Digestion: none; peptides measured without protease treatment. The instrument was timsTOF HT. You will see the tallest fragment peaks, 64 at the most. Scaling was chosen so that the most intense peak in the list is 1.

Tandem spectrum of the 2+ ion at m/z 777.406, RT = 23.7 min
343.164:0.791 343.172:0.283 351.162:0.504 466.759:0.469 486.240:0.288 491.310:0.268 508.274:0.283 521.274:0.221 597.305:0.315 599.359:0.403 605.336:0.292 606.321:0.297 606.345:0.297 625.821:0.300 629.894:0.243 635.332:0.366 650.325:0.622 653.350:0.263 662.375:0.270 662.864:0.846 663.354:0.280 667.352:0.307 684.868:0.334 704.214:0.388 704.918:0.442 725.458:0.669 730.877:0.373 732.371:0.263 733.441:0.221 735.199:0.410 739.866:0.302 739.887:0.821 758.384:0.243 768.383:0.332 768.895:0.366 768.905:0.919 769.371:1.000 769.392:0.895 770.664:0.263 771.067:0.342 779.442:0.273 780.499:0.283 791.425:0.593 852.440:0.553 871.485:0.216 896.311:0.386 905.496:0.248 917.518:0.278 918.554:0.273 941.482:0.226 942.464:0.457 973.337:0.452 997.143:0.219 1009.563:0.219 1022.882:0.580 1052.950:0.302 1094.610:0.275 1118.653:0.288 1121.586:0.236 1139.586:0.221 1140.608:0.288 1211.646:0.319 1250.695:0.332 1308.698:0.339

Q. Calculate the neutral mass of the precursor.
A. First m/z − 1.00728, then × 2: 1552.797 Da.

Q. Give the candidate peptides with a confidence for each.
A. {"NDIAAKYKELGFQG": 0.99}

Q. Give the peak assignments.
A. y12++ (662.864), b13++ (739.887), b3 (343.164), y6 (650.325), y3 (351.162), b13-H2O++ (730.877), parent-NH3++ (768.895), parent-H2O++ (768.383), y11 (1211.646), b12-NH3++ (667.352), y11++ (606.321), y10 (1140.608), b9-H2O++ (508.274), b7-H2O (758.384), y8 (941.482), y5 (521.274)

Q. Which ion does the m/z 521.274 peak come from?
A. m/z 521.274 is y5: the last 5 residues (LGFQG), charge 1+.

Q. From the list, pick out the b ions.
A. b3 and b13.

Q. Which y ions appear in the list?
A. y3, y5, y6, y8, y10, y11 and y12.